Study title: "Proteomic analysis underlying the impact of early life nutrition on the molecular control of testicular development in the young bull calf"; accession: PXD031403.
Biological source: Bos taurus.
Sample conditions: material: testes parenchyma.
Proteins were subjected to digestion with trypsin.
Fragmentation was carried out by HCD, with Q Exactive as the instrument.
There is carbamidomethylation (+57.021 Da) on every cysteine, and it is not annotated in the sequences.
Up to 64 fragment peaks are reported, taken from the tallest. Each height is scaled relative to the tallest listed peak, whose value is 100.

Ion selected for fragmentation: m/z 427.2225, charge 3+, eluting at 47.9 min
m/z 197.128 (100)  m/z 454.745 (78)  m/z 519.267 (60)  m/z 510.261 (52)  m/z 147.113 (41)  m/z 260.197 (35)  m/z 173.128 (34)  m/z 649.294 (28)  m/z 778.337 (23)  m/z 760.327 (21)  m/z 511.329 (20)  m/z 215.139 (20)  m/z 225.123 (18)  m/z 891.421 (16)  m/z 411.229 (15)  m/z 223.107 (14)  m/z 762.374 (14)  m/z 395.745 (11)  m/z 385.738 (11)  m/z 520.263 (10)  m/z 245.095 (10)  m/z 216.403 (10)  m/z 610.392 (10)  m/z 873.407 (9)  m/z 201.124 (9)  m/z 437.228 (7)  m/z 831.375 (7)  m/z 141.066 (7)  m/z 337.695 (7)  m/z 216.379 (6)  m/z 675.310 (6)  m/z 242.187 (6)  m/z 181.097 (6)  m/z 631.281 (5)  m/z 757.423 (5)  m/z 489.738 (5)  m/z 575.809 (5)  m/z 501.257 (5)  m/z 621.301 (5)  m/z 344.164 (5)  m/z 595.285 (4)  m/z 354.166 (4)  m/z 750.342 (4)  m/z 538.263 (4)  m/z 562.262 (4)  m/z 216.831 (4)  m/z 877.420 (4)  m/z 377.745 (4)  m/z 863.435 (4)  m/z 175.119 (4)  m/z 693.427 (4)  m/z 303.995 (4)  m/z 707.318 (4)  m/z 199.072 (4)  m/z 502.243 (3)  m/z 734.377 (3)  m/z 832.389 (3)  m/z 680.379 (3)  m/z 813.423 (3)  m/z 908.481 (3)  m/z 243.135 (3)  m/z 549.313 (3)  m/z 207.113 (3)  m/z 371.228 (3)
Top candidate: ELESFREELK 0.99
Formula: C56H90N14O20
Error: +0.1 ppm
Backbone bonds with an ion: 9 of 9
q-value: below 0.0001
Taxon: Bos taurus
Neutral mass: 1278.646 Da
Explained peaks:
- 147.11: y1
- 260.20: y2
- 337.70: y5^2
- 411.23: y6^2
- 908.48: y7
- 454.75: y7^2
- 519.27: y8^2
- 575.81: y9^2
- 243.14: b2
- 762.37: b6
- 891.42: b7
- 242.19: y2-18
- 371.23: y3-18
- 501.26: y4-17
- 510.26: y8-18^2
- 225.12: b2-18
- 354.17: b3-18
- 873.41: b7-18
- 215.14: a2
- 562.26: internal-FREE